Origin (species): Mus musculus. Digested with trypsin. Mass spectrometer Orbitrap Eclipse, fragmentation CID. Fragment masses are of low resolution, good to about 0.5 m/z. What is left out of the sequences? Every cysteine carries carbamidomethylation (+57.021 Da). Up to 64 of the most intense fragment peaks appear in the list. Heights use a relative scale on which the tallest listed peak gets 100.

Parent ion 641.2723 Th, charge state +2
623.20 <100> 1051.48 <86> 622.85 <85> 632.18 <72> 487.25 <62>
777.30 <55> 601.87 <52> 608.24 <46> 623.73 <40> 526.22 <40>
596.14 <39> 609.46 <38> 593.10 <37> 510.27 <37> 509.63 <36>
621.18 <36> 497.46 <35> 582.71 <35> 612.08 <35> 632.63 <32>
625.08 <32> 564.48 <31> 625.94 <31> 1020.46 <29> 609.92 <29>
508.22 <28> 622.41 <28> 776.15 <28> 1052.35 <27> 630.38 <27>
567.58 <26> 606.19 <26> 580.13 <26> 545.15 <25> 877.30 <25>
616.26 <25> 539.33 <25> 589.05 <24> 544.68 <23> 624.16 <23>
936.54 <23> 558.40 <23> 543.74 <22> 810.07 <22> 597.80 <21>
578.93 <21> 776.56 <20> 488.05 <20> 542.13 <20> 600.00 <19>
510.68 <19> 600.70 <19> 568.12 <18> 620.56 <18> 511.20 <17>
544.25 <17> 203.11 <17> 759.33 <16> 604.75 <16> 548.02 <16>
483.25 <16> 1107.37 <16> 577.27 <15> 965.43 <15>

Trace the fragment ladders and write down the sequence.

The 2+ precursor at m/z 641.2723 corresponds to a neutral mass of 1280.530 Da.

y ladder as read from the C-terminus, with water plus a proton (19.018) as the base:
y 487.25: +468.23 = a gap that this step does not resolve
y 616.26: +129.01 = E
y 776.15: +159.89 = C(+57.02)
y 877.30: +101.15 = T
y 1051.48: +174.18 = a gap consistent with S + S
Subtract the last y ion from the whole peptide (MH+): 230.06 = a gap consistent with D + D, or E + T, or M + V

The b ladder begins at 1.007 (a proton) and is read from the N-terminus:
b 1020.46: +1019.45 = a gap that this step does not resolve
b 1107.37: +86.91 = S
Going from the last b ion to the whole peptide (MH+ minus water): 156.16 = R

The complement of y 487.25 lies 225.17 from b 1020.46: a gap consistent with K/Q + P

That gives {230.06}{174.18}TCE{225.17}SR; these steps do not settle the rest.

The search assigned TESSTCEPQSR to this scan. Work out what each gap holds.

230.06: TE, 230.090 by calculation
174.18: SS, 174.064 by calculation
225.17: PQ, 225.111 by calculation
The peptide's calculated mass is 1280.530 Da.

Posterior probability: 0.99
Fragment ions: 203.11 = a2; 487.25 = y4; 526.22 = y9(2+); 616.26 = y5; 632.18 = p-H2O(2+); 759.33 = y6-NH3; 776.15 = y6; 777.30 = b7-H2O; 877.30 = y7; 1020.46 = b9; 1051.48 = y9; 1052.35 = y9 M+1; 1107.37 = b10